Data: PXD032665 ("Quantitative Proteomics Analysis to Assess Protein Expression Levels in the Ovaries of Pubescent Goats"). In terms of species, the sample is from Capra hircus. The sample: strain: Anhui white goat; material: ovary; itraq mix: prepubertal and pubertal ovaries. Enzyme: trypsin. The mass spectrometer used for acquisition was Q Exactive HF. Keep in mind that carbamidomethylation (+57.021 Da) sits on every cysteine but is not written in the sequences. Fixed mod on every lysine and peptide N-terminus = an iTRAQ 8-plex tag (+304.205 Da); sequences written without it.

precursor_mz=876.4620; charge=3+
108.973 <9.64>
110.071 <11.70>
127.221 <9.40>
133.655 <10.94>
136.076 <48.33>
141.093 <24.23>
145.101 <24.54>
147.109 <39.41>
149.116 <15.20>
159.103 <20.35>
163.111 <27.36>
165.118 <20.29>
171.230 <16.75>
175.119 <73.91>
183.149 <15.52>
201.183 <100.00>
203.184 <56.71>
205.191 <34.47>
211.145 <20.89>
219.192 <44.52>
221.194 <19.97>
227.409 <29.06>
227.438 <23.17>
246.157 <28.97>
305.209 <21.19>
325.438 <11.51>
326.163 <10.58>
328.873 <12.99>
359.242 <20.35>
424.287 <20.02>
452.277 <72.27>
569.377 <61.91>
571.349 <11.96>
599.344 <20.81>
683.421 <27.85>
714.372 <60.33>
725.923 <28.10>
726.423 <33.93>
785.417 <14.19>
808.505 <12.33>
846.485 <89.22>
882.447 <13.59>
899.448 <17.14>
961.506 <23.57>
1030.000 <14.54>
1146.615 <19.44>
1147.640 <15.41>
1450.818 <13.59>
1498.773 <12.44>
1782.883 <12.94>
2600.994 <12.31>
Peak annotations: 175.119 = y1 +R | 246.157 = y2 +A | 359.242 = y3 +L | 569.377 = y5 +PL | 683.421 = y6 +N | 846.485 = y7 +Y | 961.506 = y8 +D | 1450.818 = y10 +GK | 725.923 = y10(2+) | 452.277 = b1 +F | 599.344 = b2 +F | 714.372 = b3 +D | 785.417 = b4 +A | 899.448 = b5 +N | 1030.000 = b12(2+) | 882.447 = b5-NH3 | 424.287 = a1 | 571.349 = a2 | 183.149 = internal-PL-CO | 211.145 = internal-PL | 136.076 = immonium Y | 726.423 = y10(2+) M+1
Hits:
#1 FFDANYDGKDYNPLLAR: confident
PTMs: only the fixed ones
Calculated monoisotopic mass: 2626.3641 Da
Matched intensity: 52%
Bond coverage: 13 of 16
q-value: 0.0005
Neutral mass: 2626.364 Da